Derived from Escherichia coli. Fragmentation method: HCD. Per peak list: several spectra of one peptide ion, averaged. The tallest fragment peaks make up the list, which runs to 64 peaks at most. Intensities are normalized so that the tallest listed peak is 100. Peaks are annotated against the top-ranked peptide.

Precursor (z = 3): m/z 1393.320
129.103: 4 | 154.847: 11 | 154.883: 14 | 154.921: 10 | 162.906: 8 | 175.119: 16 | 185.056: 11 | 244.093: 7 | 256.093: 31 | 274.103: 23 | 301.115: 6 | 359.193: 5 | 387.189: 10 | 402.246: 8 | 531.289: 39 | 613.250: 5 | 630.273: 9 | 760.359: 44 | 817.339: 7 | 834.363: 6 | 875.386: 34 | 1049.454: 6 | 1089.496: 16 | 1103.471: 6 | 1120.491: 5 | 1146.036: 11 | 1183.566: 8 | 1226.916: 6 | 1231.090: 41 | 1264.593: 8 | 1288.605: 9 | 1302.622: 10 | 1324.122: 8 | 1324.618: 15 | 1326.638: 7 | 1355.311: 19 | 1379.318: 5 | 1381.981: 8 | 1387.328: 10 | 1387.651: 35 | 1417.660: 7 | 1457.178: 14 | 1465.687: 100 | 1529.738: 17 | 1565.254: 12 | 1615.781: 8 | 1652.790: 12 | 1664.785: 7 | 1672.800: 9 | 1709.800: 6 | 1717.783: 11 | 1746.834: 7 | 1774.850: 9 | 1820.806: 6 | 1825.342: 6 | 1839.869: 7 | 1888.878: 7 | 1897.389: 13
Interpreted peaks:
175.119	y1
402.246	y3
531.289	y4
760.359	y6
875.386	y7
1820.806	y17
1146.036	y21++
1231.090	y23++
1288.605	y24++
1324.122	y25++
1465.687	y27++
1529.738	y28++
1565.254	y29++
1615.781	y30++
1672.800	y31++
1774.850	y33++
274.103	b3
387.189	b4
630.273	b6
834.363	b8
1049.454	b10
1120.491	b11
1717.783	b16
1709.800	b33++
1457.178	y27-NH3++
185.056	b2-H2O
256.093	b3-H2O
613.250	b6-NH3
817.339	b8-NH3
1103.471	b11-NH3
359.193	a4
1387.328	precursor-H2O+++
1387.651	precursor-NH3+++
244.093	NE internal
301.115	NEG internal
1324.618	y25++ isotope
ID: DSAINEGFNTAKPWADAVISNRPFAGNTGSVDDNDEVQR (0.99)
Calculated mass: 4176.9373 Da | Intensity explained: 75% | Cleavages seen: 18 of 38 | Order not fixed by the main ion series: D1-A3, N5-E6, G7-F8, P13-W14, A17-V18, I19-R22, P23-D32, N34-D35, V37-Q38